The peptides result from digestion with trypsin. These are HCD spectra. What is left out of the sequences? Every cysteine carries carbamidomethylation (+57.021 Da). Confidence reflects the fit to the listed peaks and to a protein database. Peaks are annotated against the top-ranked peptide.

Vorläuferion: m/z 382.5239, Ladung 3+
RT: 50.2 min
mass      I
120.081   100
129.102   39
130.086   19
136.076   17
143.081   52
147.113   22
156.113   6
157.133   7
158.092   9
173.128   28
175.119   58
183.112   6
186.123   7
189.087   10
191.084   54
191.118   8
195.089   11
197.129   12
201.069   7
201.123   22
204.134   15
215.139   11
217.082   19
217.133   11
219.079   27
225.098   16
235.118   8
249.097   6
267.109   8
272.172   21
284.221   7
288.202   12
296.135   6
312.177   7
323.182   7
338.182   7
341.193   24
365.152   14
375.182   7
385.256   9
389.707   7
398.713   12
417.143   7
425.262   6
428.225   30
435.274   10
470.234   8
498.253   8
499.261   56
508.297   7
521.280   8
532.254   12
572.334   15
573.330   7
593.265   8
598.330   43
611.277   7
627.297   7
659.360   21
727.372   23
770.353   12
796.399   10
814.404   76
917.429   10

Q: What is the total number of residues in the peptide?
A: 11 residues in total.

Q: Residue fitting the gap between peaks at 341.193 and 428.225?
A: The two peaks differ by 87.032; this matches serine (S), residue mass 87.032.

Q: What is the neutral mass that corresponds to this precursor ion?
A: The value is 1144.550 Da, the product of (m/z − 1.00728) and 3.

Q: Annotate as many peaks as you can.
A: [(129.102, "y(1)-H2O"), (130.086, "y(1)-NH3"), (147.113, "y(1)"), (173.128, "a(2)"), (183.112, "b(2)-H2O"), (186.123, "y(2)-H2O"), (201.123, "b(2)"), (204.134, "y(2)"), (296.135, "internal ASH"), (323.182, "y(3)-H2O"), (341.193, "y(3)"), (428.225, "y(4)"), (499.261, "y(5)"), (598.330, "y(6)"), (727.372, "y(7)"), (796.399, "y(8)-H2O"), (814.404, "y(8)")]

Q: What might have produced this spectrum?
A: ISMSEVASHGK (confidence 99%)

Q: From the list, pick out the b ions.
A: b2.

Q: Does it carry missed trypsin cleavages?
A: No missed sites.

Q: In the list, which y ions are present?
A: y1, y2, y3, y4, y5, y6, y7 and y8.

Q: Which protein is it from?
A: Roquin-1 (RC3H1, Q5TC82), residues 946 to 956.